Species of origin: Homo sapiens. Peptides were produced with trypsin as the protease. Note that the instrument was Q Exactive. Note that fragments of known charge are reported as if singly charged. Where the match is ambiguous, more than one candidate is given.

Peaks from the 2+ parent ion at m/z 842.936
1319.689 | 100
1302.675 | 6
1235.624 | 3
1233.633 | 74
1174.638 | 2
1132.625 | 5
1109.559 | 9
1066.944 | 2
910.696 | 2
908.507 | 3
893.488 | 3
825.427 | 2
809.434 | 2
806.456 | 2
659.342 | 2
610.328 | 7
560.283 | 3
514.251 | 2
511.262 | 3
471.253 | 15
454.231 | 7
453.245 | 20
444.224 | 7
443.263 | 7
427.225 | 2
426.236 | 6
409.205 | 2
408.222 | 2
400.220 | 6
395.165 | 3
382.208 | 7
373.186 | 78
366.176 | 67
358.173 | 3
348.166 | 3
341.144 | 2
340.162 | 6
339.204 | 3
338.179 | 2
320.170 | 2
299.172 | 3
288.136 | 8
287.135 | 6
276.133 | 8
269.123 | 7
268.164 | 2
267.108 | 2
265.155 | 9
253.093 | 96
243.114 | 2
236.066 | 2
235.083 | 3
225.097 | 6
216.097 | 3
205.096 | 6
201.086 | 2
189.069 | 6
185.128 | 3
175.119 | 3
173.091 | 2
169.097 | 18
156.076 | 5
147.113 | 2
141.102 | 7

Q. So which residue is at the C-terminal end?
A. Histidine, written H.

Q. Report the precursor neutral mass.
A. With 1.00728 as the proton mass, (m/z − 1.00728) × 2 = 1683.857 Da.

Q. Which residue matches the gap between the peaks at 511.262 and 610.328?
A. Observed 99.066, residue mass 99.068, matched to valine (V).

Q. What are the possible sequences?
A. DHIPITDSPVVVQQH
ID confidence: 0.99

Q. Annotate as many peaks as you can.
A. [(156.076, "y1"), (225.097, "a2"), (235.083, "b2-H2O"), (253.093, "b2"), (267.108, "y2-NH3"), (338.179, "a3"), (348.166, "b3-H2O"), (366.176, "b3"), (395.165, "y3-NH3"), (511.262, "y4"), (514.251, "internal PITDS"), (610.328, "y5"), (659.342, "b6-H2O"), (806.456, "y7"), (893.488, "y8"), (1109.559, "y10"), (1302.675, "y12-NH3"), (1319.689, "y12")]

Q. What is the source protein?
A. Nuclear pore complex protein Nup155 (NUP155, O75694), residues 479 to 493.

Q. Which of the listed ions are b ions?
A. b2 and b3.

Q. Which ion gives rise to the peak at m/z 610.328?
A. The ion y5 gives the peak at m/z 610.328; it corresponds to the last 5 residues (VVQQH), charge 1+.